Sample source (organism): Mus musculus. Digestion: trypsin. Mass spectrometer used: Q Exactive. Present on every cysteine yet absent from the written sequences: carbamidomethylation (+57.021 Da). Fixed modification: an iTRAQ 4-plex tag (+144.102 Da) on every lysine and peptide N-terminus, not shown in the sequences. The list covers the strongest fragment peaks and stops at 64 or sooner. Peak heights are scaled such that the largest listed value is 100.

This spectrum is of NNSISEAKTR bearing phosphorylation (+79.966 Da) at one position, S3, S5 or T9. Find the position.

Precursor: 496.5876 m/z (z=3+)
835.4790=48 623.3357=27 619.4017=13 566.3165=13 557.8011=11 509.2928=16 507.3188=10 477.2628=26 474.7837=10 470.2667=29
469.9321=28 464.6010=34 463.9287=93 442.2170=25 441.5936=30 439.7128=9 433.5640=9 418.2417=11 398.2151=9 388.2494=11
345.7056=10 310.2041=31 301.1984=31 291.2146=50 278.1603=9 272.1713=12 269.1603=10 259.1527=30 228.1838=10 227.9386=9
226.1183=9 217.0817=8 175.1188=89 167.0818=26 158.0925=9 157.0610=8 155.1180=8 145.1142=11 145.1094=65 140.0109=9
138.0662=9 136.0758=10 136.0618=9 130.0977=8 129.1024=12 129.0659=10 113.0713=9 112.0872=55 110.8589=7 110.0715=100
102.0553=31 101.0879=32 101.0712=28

A fit to y6^2+ at 418.2417, y7^2+ at 474.7837 and y6 at 835.4790 is obtained with S3 and not with S5. The signal assigned to y4^2+ at 310.2041, y4 at 619.4017 and y6 at 835.4790 is compatible with S3 and not with T9. The modification lies on S3, hence NNS[+79.9663]ISEAKTR.

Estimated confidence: very strong, 99%
Fragment annotation:
102.0553: Imm-E
112.0872: Imm-R-NH3
145.1094: cleaved tag
158.0925: y1-NH3
175.1188: y1
259.1527: b1
301.1984: y4-H2O^2+
310.2041: y4^2+
418.2417: y6^2+
442.2170: b3-H3PO4
463.9287: prec-H3PO4^3+
474.7837: y7^2+
509.2928: y8-H3PO4^2+
566.3165: y9-H3PO4^2+
619.4017: y4
835.4790: y6